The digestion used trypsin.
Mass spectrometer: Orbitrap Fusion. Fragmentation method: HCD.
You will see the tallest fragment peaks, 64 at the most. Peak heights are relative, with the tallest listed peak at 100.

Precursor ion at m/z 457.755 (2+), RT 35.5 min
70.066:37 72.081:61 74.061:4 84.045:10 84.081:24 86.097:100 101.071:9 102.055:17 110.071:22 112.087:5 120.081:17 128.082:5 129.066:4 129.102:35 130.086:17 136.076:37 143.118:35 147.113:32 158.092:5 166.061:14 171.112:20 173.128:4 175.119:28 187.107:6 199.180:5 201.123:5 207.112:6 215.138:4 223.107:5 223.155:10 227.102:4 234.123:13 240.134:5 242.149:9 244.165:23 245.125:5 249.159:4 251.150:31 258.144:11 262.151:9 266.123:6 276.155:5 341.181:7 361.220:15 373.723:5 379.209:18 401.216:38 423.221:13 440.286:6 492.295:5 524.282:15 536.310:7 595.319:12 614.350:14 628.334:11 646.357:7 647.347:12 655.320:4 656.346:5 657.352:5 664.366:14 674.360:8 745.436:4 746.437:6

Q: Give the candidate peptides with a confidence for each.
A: LHQIFEK (prob. 0.99)

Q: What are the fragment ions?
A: 86.10 = imm(L/I), 401.22 = y6^2, 129.10 = y1-H2O, 147.11 = y1, 251.15 = b2, 84.08 = imm(K-NH3), 110.07 = imm(H), 379.21 = b3, 120.08 = imm(F), 102.06 = imm(E), 130.09 = y1-NH3, 664.37 = y5, 423.22 = y3, 258.14 = y2-H2O, 223.16 = a2, 84.05 = imm(E-H2O), 101.07 = imm(Q), 646.36 = y5-H2O, 536.31 = y4, 276.16 = y2, 492.30 = b4

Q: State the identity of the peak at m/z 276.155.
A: Identity of m/z 276.155: y2 - the last 2 residues (EK), charge 1+.

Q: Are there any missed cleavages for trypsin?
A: No, none.

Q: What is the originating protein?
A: Kinesin-like protein KIF11 (KIF11, P52732), residues 140 to 146 (not unique: other genes encoding it, 1).

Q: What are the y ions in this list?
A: y1, y2, y3, y4, y5 and y6.